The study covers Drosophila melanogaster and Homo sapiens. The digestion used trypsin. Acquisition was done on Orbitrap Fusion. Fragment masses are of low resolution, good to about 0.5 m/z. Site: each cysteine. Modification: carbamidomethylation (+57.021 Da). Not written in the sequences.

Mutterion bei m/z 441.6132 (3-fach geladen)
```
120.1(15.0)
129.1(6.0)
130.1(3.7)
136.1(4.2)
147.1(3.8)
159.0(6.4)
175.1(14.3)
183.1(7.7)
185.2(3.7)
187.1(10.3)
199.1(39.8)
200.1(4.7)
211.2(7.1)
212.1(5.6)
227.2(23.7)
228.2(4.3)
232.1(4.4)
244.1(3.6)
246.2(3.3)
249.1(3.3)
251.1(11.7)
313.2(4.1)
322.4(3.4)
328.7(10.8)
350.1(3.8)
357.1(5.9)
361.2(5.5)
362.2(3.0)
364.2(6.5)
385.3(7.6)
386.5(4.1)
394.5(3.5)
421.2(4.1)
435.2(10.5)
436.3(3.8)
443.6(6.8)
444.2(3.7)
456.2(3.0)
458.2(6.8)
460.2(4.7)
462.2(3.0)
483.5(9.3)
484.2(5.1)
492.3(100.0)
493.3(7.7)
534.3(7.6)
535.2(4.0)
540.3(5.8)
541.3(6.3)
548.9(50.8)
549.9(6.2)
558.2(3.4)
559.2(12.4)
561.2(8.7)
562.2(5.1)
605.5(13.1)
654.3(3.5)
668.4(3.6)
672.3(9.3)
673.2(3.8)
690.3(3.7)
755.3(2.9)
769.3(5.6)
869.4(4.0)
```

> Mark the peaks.
175.1 = y1 +R; 251.1 = y4++ +LGR; 558.2 = y5 +G; 492.3 = y9++; 328.7 = y9+++; 548.9 = y10++ +L; 605.5 = y11++ +L; 227.2 = b2 +LL; 199.1 = a2; 483.5 = y9-H2O++ or y4-H2O

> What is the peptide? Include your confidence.
LLLPNTLGLGRR
Probability correct: 0.99

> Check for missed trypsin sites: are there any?
It contains 1, located after R11.

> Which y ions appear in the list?
y1, y4, y5, y9, y10 and y11.

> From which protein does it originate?
Heat shock protein 27 (Hsp27, P02518, Drosophila melanogaster), residues 44 to 55.